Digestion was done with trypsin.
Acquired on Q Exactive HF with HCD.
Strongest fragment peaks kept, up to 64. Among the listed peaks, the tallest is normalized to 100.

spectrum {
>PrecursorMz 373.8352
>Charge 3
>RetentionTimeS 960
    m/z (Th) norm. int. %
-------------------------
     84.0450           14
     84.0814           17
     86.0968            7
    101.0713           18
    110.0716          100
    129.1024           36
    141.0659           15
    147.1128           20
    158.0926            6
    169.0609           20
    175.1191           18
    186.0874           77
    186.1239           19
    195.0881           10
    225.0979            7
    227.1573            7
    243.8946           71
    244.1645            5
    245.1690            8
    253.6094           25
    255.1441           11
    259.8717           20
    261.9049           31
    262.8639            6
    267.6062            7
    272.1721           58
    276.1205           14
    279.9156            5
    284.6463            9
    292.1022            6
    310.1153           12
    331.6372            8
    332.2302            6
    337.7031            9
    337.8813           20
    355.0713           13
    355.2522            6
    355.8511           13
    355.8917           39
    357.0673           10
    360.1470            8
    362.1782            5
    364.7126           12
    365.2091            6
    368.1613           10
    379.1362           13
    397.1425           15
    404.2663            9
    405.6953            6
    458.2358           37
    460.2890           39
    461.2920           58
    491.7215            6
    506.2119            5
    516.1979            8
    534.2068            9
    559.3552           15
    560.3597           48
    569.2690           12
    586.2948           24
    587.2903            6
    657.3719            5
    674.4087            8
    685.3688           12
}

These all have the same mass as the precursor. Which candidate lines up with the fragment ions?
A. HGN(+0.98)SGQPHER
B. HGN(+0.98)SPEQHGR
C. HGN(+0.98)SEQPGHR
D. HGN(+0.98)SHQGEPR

Answer: D

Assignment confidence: 0.99
Peak labels: immonium E-H2O 84.0450, immonium Q 101.0713, immonium H 110.0716, y1-NH3 158.0926, y1 175.1191, b2 195.0881, y2-NH3 255.1441, b5++ 267.6062, y2 272.1721, y5-H2O++ 284.6463, b3-H2O 292.1022, b3 310.1153, b6++ 331.6372, b7++ 360.1470, y6++ 362.1782, p-NH3+++ 368.1613, b4-H2O 379.1362, b4 397.1425, y7++ 405.6953, y4 458.2358, y9++ 491.7215, a5 506.2119, b5-H2O 516.1979, b5 534.2068, y5-NH3 569.2690, y5 586.2948